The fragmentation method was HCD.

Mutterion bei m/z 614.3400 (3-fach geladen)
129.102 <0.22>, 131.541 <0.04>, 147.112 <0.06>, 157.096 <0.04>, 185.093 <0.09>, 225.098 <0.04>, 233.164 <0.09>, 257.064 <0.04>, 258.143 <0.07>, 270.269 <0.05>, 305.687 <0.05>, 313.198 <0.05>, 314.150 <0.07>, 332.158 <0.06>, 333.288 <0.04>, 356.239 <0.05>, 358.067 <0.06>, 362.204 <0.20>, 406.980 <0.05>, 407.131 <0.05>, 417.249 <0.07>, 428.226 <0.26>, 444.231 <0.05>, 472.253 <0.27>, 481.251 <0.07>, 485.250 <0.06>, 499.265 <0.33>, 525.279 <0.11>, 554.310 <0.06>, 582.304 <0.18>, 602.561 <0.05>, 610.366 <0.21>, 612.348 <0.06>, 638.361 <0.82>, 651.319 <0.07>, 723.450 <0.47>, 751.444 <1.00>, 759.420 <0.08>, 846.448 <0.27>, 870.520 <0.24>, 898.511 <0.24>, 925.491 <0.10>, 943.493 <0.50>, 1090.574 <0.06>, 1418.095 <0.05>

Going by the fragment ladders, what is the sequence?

Precursor m/z = 614.3400, charge = 3+, neutral mass = 1839.998 Da.

y series, C-terminal residue first, counted from water plus a proton (19.018):
y1 147.112: +128.094 = K
y3 362.204: +215.092 = possibly N + T, or Q + S
y4 499.265: +137.061 = H
y5 612.348: +113.083 = L/I
y6 759.420: +147.072 = F
y7 846.448: +87.028 = S
y8 943.493: +97.045 = P
y9 1090.574: +147.081 = F
Last y ion to whole peptide (MH+): 750.43 = a gap (residues unknown)

b series, reading in from the N-terminus, initial value a proton (1.007):
b? 157.096: +156.089 = possibly R, or G + V
b? 313.198: +156.102 = R
b? 428.226: +115.028 = D
b? 525.279: +97.053 = P
b? 638.361: +113.082 = L/I
b? 751.444: +113.083 = L/I
b? 898.511: +147.067 = F

The steps fix (156.089 Da)RDPLLFPSFLH(215.092 Da)K, where a mass stands for residues that they leave open. Mass does not tell L from I, so L stands for either.

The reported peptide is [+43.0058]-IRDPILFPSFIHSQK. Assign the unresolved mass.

The gap of 156.089 is [+43.0058]-I, calculated 156.090.
The gap of 215.092 is SQ, calculated 215.091.
The whole peptide comes to 1840.000 Da, against 1839.998 measured.

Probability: 99%
Ions assigned:
129.102 a1
147.112 y1
157.096 b1
185.093 PS internal
225.098 HS internal
258.143 y2-NH3
313.198 b2
362.204 y3
428.226 b3
472.253 y8²⁺
481.251 y4-H2O
485.250 SFIH internal
499.265 y4
525.279 b4
582.304 PSFIH internal
610.366 a5
612.348 y5
638.361 b5
723.450 a6
751.444 b6
759.420 y6
846.448 y7
870.520 a7
898.511 b7
925.491 y8-H2O
943.493 y8
1090.574 y9